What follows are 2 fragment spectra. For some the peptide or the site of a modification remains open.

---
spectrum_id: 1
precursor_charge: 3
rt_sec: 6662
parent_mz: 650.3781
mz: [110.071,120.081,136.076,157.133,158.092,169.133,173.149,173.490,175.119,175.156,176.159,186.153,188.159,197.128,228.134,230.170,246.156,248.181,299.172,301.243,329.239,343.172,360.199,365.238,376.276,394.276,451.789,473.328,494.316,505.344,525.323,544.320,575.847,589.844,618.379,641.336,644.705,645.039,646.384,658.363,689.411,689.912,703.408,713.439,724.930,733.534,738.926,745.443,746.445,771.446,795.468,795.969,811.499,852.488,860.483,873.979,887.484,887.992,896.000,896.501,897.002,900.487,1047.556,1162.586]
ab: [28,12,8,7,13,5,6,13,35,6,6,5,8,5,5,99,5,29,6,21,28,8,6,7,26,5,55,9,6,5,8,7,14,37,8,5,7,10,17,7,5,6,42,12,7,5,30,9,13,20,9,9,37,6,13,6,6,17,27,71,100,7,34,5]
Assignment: (tmt)-K(lac)K(tmt)DFELNALNAR
Estimated probability: 75%
Other possibilities: none close
Explained peaks: 120.081 -> imm F, 158.092 -> y1-NH3, 175.119 -> y1, 230.170 -> cleaved tag, 246.156 -> y2, 299.172 -> internal LNA, 343.172 -> y3-NH3, 360.199 -> y3, 394.276 -> b2++, 451.789 -> b3++, 525.323 -> b4++, 544.320 -> y5, 589.844 -> b5++, 641.336 -> y6-NH3, 644.705 -> precursor-NH3+++, 645.039 -> precursor-NH3+++ M+1, 646.384 -> b6++, 658.363 -> y6, 703.408 -> b7++, 738.926 -> b8++, 771.446 -> y7, 795.468 -> b9++, 795.969 -> b9++ M+1, 852.488 -> b10++, 900.487 -> y8, 1047.556 -> y9, 1162.586 -> y10

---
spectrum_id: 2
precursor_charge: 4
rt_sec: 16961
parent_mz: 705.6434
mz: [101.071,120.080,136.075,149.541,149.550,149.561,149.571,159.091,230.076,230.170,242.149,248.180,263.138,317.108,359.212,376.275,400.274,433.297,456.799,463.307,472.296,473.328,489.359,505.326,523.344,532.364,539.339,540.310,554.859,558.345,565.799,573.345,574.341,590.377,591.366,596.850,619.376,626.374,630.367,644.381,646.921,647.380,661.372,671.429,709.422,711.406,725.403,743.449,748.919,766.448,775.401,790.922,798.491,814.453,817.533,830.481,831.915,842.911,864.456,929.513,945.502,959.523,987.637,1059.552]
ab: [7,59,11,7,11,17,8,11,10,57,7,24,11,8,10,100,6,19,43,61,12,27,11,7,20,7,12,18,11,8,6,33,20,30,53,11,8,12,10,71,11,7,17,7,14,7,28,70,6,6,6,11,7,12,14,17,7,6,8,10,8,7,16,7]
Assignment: (tmt)-ELTAVSN(deam)NAGVDNFGLGLLLQSK(tmt)
Estimated probability: 80%
Other possibilities: (tmt)-ELTAVSNN(deam)AGVDNFGLGLLLQSK(tmt) (15%)
Explained peaks under the best match: 101.071 -> imm Q, 120.080 -> imm F, 230.076 -> internal N(deam)N, 230.170 -> cleaved tag, 242.149 -> internal LQ, 317.108 -> internal SN(deam)N, 359.212 -> b1, 376.275 -> y1, 463.307 -> y2, 472.296 -> b2, 573.345 -> b3, 574.341 -> y3-NH3, 591.366 -> y3, 626.374 -> b4-H2O, 644.381 -> b4, 743.449 -> b5, 817.533 -> y5, 830.481 -> b6, 929.513 -> y16-NH3++, 945.502 -> b7, 987.637 -> y7, 1059.552 -> b8

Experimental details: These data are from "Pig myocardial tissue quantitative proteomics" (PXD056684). Sample organism: Sus scrofa domesticus. Experimental condition: strain: Large White; material: myocardial tissue. The digesting enzyme was trypsin. Run on Orbitrap Fusion, fragmented with HCD.